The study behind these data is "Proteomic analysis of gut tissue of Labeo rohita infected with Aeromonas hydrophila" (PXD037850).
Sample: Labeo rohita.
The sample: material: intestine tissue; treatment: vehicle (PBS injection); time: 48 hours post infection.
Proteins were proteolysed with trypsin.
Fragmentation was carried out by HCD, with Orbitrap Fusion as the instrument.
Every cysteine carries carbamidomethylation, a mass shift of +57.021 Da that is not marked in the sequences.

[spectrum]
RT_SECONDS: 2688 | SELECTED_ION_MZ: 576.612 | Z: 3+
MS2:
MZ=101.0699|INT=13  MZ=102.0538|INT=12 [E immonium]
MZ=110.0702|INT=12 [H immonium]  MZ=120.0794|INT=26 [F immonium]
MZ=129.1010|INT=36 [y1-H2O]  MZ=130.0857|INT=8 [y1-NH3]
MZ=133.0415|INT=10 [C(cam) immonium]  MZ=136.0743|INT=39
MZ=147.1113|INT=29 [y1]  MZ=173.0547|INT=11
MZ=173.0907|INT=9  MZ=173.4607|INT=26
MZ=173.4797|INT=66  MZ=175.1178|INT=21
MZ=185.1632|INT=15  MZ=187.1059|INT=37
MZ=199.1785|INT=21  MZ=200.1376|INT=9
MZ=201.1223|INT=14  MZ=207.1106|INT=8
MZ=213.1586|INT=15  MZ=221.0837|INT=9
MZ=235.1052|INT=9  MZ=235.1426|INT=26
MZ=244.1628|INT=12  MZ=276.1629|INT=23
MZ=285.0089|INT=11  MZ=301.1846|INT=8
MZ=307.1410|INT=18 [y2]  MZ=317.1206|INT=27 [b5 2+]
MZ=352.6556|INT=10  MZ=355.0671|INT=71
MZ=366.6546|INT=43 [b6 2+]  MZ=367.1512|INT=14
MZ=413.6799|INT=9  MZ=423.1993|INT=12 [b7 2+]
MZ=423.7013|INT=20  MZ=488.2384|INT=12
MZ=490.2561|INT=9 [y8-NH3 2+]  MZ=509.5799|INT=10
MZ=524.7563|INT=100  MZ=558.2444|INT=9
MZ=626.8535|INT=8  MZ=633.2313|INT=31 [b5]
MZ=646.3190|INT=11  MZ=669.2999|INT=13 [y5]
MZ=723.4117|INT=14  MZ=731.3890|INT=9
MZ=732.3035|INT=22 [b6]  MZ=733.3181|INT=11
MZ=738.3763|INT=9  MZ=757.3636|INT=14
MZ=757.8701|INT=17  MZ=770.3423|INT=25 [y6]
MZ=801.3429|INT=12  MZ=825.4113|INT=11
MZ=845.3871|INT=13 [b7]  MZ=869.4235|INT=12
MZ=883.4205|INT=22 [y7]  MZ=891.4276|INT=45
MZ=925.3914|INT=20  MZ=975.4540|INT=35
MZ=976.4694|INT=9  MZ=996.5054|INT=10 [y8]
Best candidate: NHDHEVLLTNTFCK
Estimated probability: 99%
Modifications: only the fixed ones
Formula: C74H114N22O24S
Matched intensity: 30%
Backbone bonds with an ion: 7 of 13
Residues the ladder does not order: N1-E5, N10-F12